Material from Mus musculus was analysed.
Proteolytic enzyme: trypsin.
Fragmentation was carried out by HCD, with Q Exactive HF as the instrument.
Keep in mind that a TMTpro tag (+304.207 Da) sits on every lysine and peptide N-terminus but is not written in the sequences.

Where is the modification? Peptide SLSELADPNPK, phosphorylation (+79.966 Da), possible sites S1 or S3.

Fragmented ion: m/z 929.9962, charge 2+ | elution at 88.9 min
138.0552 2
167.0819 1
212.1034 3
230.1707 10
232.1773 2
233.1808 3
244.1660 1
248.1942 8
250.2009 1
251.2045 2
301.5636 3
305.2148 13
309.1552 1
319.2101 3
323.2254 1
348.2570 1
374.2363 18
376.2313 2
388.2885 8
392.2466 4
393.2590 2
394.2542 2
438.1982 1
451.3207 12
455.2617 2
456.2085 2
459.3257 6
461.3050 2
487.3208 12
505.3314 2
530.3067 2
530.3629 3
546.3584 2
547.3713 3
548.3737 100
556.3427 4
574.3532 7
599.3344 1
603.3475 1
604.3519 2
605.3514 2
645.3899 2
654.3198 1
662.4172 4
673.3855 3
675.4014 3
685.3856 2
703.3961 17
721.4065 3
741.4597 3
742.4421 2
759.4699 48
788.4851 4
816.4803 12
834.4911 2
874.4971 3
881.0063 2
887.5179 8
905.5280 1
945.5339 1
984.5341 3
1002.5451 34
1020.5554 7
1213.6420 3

Site assignment: S3 (SLS[+79.9663]ELADPNPK). Placement on S3 fits b1 at 392.2466 and b2 at 505.3314; placement on S1 does not.

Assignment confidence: secure, 98%
Annotation:
internal PN	212.1034
cleaved tag	305.2148
internal PNP	309.1552
b1	392.2466
y1	451.3207
b2-H2O	487.3208
b2	505.3314
y2-H2O	530.3629
y2	548.3737
b3-H3PO4	574.3532
y3-NH3	645.3899
b3-H2O	654.3198
y3	662.4172
y10-H3PO4++	685.3856
b4-H3PO4	703.3961
y4-H2O	741.4597
y4-NH3	742.4421
y4	759.4699
b5-H3PO4	816.4803
y5	874.4971
p-H3PO4++	881.0063
b6-H3PO4	887.5179
y6	945.5339
b7-H3PO4	1002.5451
b9-H3PO4	1213.6420